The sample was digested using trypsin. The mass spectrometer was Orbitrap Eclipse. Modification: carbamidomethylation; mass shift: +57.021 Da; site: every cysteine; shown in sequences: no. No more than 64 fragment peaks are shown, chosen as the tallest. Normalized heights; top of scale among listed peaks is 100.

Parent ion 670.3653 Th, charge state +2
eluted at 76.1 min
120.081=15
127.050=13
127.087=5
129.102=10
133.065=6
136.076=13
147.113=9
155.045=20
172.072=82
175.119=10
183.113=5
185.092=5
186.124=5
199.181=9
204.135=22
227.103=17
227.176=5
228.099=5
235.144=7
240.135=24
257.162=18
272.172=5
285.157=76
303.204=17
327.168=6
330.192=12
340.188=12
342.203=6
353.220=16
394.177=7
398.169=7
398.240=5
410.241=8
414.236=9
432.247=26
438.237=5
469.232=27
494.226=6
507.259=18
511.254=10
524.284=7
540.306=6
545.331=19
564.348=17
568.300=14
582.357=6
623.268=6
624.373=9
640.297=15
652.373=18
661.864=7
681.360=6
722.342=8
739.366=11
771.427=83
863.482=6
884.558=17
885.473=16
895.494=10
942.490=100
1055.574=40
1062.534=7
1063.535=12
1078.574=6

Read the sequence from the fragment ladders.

Given a precursor m/z of 670.3653 and a charge of 2+, the neutral mass equals 1338.716 Da.

Start at 19.018 (water plus a proton) and follow the y series from the C-terminus:
y1 147.113: +128.095 = K
y2 204.135: +57.022 = G
y3 303.204: +99.069 = V
y4 432.247: +129.043 = E
y5 545.331: +113.084 = L/I
y7 771.427: +226.096 = possibly E + P (order not shown)
y8 885.473: +114.046 = N
y9 942.490: +57.017 = G
y10 1055.574: +113.084 = L/I
How far from the last y ion to MH+? 284.15 = possibly Q + R (order not shown)

From the N-terminus, the b series, with one proton (1.007) as its origin:
b2 172.072: +171.065 = possibly G + N (order not shown)
b3 285.157: +113.085 = L/I
b4 398.240: +113.083 = L/I

That gives [gap 171.065]LLGN[gap 226.096]LEVGK; these steps do not settle the rest. L is written for L/I.

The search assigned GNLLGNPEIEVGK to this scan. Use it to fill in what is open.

GN weighs 171.064, for the gap of 171.065.
PE weighs 226.095, for the gap of 226.096.
Calculated mass 1338.714 Da; observed 1338.716 Da.

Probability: 99%
Ions assigned:
y1-H2O+: 129.10
y1+: 147.11
b2-NH3+: 155.05
b2+: 172.07
y2-H2O+: 186.12
int. LL-CO: 199.18
y2+: 204.14
int. PE: 227.10
int. LL: 227.18
a3+: 257.16
b3+: 285.16
y3+: 303.20
int. PEI: 340.19
int. IEV: 342.20
int. GNPE: 398.17
b4+: 398.24
y4-H2O+: 414.24
y4+: 432.25
b5-NH3+: 438.24
int. PEIE: 469.23
y5+: 545.33
int. PEIEV: 568.30
y7+: 771.43
y8+: 885.47
y9+: 942.49
y10+: 1055.57